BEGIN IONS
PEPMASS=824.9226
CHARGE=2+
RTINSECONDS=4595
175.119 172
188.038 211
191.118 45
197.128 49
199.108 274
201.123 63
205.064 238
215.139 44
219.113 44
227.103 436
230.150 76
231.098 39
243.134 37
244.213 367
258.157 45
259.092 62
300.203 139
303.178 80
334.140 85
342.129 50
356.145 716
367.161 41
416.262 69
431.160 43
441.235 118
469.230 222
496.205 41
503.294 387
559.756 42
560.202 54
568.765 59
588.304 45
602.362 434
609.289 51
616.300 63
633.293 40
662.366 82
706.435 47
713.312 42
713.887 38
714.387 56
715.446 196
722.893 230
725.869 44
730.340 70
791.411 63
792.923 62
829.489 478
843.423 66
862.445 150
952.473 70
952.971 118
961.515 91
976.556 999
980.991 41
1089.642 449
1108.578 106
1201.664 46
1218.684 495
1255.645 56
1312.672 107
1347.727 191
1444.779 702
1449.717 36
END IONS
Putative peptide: GM(+15.99)PEEIFNIVSLQR
Posterior probability: 99%
PTMs: oxidation on M2
Calculated monoisotopic mass: 1647.8290 Da
Precursor mass error: +1.0 ppm
Explained intensity: 75%
Protein's organism: Entamoeba histolytica
Measured neutral mass: 1647.831 Da
Peak identities: y1 (175.119), internal PE-CO (199.108), internal SL (201.123), b2 (205.064), internal EI-CO (215.139), internal PE (227.103), internal EE-CO (231.098), internal EI (243.134), internal EE (259.092), y2 (303.178), internal PEE (356.145), b4-CH4SO (367.161), y3 (416.262), b4 (431.160), internal PEEI (469.230), b5-CH4SO (496.205), y4 (503.294), b5 (560.202), y5 (602.362), b6-CH4SO (609.289), internal PEEIF (616.300), y12-H2O^2 (713.887), y12-H2O^2 iso1 (714.387), y6 (715.446), y12^2 (722.893), internal PEEIFN (730.340), prec-CH4SO^2 (792.923), y7 (829.489), y8 (976.556), y9 (1089.642), y10-NH3 (1201.664), y10 (1218.684), y11 (1347.727), y12 (1444.779)

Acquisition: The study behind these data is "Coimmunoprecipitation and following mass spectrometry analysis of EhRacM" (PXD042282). Sample organism: Entamoeba histolytica HM-1:IMSS. Conditions of this sample: strain: HM-1:IMSS; material: trophozoites; genotype: empty vector (pEhEx-HA mock); treatment: DSP crosslinking; medium: BIS medium; extract: anti-HA co-immunoprecipitation eluate. The protein sample was treated with trypsin for digestion. Data acquired on Orbitrap Fusion Lumos.